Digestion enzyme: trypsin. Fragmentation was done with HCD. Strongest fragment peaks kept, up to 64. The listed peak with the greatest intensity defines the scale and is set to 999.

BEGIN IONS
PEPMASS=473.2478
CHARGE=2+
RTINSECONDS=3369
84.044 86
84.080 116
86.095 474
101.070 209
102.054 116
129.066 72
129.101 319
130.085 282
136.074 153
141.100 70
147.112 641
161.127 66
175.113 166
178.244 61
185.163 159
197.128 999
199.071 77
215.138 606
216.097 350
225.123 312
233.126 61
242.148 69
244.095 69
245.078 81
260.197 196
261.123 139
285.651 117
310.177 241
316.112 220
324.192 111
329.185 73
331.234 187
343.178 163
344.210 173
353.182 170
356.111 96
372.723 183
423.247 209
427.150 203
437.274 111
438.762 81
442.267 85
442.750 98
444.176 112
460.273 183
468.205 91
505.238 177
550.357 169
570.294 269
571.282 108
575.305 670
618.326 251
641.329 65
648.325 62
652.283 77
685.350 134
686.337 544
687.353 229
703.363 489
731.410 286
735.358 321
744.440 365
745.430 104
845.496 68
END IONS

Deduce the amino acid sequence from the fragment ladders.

Neutral mass 944.481 Da (precursor m/z 473.2478, 2+).

Start at 19.018 (water plus a proton) and follow the y series from the C-terminus:
y1 147.112: +128.094 = K
y2 260.197: +113.085 = L/I
y3 331.234: +71.037 = A
y4 460.273: +129.039 = E
y5 575.305: +115.032 = D
y6 703.363: +128.058 = Q
Taking the last y ion from MH+ leaves 242.13 = perhaps E + L/I, or K + N (order unknown)

From these steps alone: [gap 242.13]QDEALK. Each L may be isoleucine.

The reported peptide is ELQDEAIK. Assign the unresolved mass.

The gap of 242.13 is EL, calculated 242.127.
The peptide's calculated mass is 944.481 Da.

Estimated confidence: very high, 99%
What each peak is: 147.112 [y1], 260.197 [y2], 331.234 [y3], 460.273 [y4], 575.305 [y5], 703.363 [y6], 129.101 [y1-H2O], 130.085 [y1-NH3], 442.267 [y4-H2O], 685.350 [y6-H2O], 686.337 [y6-NH3], 343.178 [y6-H2O²⁺], 225.123 [b2-H2O], 353.182 [b3-H2O], 468.205 [b4-H2O], 102.054 [a1], 215.138 [a2], 216.097 [internal-QD-CO], 242.148 [internal-LQ], 244.095 [internal-QD], 245.078 [internal-DE], 316.112 [internal-DEA], 444.176 [internal-QDEA], 84.044 [Imm-E-H2O], 84.080 [Imm-K-NH3], 86.095 [Imm-L/I], 101.070 [Imm-Q]